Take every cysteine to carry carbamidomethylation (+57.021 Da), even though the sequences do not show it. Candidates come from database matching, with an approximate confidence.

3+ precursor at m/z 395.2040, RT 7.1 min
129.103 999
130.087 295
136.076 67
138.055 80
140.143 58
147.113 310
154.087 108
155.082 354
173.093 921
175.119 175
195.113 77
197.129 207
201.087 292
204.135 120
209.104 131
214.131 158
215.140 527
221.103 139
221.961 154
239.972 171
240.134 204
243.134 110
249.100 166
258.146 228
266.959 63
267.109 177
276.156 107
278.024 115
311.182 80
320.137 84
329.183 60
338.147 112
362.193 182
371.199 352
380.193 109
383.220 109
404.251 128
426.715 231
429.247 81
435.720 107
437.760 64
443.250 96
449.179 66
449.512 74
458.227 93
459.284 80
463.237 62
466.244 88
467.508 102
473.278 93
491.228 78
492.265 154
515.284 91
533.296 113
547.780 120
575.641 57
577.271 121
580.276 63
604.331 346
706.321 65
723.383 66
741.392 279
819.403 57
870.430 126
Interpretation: AEIEHAEKEK
Confidence: almost certain
Mods: none | Theoretical neutral mass: 1182.5881 Da | Explained intensity: 67% | Cleavages seen: 8 of 9 | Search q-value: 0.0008 | Source protein: T-complex protein 1 subunit beta (CCT2, P78371) | Protein positions: 265-274 | Specificity: one end was not made by the enzyme
Identified fragments:
| m/z | ion |
|---|---|
| 129.103 | y1-H2O |
| 130.087 | y1-NH3 |
| 147.113 | y1 |
| 173.093 | a2 |
| 201.087 | b2 |
| 209.104 | internal HA |
| 215.140 | internal EI-CO |
| 243.134 | internal EI |
| 249.100 | internal EH-H2O |
| 258.146 | y2-H2O |
| 267.109 | internal EH |
| 276.156 | y2 |
| 320.137 | internal EHA-H2O |
| 329.183 | internal AEK |
| 338.147 | internal EHA |
| 362.193 | y6-H2O^2 |
| 371.199 | y6^2 |
| 380.193 | internal IEH |
| 404.251 | y3 |
| 426.715 | y7-H2O^2 |
| 435.720 | y7^2 |
| 458.227 | internal AEKE |
| 466.244 | internal HAEK |
| 492.265 | y8^2 |
| 515.284 | y4-H2O |
| 533.296 | y4 |
| 547.780 | y9-H2O^2 |
| 580.276 | b5 |
| 604.331 | y5 |
| 723.383 | y6-H2O |
| 741.392 | y6 |
| 870.430 | y7 |

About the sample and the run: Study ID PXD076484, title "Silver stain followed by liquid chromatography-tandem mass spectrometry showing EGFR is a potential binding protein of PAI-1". The sample is from Homo sapiens. The sample: strain: Panc-1; material: pancreatic ductal adenocarcinoma cells; treatment: pull-down with bait Flag-PAI-1; extract: anti-Flag immunoprecipitate. The digesting enzyme was trypsin. Precursors were fragmented using HCD; instrument: Q Exactive Plus.